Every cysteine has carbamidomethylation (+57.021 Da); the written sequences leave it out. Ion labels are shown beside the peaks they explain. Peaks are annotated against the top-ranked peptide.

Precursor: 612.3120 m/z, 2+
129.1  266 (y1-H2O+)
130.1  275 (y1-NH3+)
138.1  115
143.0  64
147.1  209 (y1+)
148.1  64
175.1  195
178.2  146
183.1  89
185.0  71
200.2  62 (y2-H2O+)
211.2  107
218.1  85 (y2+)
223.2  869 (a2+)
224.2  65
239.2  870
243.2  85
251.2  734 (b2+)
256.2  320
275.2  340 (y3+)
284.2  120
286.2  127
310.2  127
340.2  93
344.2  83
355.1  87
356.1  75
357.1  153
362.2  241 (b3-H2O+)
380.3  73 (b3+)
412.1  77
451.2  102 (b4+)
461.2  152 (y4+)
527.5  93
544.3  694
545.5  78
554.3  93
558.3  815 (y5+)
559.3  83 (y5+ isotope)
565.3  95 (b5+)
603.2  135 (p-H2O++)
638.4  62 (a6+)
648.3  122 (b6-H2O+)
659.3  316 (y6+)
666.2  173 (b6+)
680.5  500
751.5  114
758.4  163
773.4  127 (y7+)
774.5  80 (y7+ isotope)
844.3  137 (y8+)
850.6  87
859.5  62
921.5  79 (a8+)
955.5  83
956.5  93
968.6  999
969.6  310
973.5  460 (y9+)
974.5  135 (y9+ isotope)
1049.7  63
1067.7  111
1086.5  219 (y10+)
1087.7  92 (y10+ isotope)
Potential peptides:
1. HLEANTPWGAK (almost certain, 99%)
Modified residues: none
Molecular formula: C55H82N16O16
Mass error: -0.0 ppm
Intensity explained: 49%
Bonds covered: 10 of 10
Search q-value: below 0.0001

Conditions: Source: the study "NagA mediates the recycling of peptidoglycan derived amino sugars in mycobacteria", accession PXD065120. Organism(s): Mycolicibacterium smegmatis. Recorded for this sample: material: whole cells; medium: Middlebrook 7H9; time: mid-exponential phase (OD600 0.8); genotype: wild type. Cleavage enzyme: trypsin. Acquisition instrument: Orbitrap Fusion. The fragment scans are low resolution (about ±0.5 m/z).